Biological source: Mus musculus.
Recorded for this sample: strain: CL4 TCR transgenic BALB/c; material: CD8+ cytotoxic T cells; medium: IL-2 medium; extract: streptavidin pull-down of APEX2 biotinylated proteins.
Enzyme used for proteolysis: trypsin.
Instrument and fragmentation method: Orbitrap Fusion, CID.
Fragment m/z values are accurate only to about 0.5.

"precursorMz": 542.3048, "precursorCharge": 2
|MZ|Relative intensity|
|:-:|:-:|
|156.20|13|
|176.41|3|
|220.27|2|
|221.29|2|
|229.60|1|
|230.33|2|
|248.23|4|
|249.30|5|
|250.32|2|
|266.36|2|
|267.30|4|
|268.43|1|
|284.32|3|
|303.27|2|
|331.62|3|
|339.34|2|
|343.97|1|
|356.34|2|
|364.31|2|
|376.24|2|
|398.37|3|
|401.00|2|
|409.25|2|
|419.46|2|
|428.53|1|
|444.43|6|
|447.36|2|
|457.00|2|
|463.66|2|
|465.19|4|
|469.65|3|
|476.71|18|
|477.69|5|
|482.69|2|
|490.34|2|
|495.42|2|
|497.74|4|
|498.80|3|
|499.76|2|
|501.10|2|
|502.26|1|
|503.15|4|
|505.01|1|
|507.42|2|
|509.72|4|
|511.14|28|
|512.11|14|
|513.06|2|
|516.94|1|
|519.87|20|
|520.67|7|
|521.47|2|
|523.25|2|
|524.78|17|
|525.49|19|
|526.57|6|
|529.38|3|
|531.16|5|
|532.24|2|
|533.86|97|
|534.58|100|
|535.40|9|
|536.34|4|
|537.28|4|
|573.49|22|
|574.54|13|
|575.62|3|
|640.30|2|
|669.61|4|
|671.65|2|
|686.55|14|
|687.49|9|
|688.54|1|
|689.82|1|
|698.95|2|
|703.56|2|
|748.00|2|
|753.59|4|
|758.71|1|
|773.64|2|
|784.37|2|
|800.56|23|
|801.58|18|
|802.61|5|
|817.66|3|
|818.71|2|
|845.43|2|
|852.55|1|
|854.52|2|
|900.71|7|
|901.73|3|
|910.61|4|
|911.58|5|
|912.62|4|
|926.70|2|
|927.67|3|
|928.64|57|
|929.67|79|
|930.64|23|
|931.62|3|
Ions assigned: y1 at 156.20, y2-NH3 at 267.30, y2 at 284.32, a1 at 303.27, y3 at 398.37, b2 at 444.43, b3 at 573.49, b4 at 686.55, y6 at 753.59, b5 at 800.56, b6-H2O at 910.61, b6-NH3 at 911.58, b6-NH3 isotope at 912.62, b6 at 928.64
Assignment: [TMT6plex]-TLELNQH (99%)
Molecular formula: C44[13C]4H79N12[15N]O15; Explained intensity: 20%; Bonds covered: 6 of 6; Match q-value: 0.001; Observed mass: 1082.595 Da; Specificity: one end was not made by the enzyme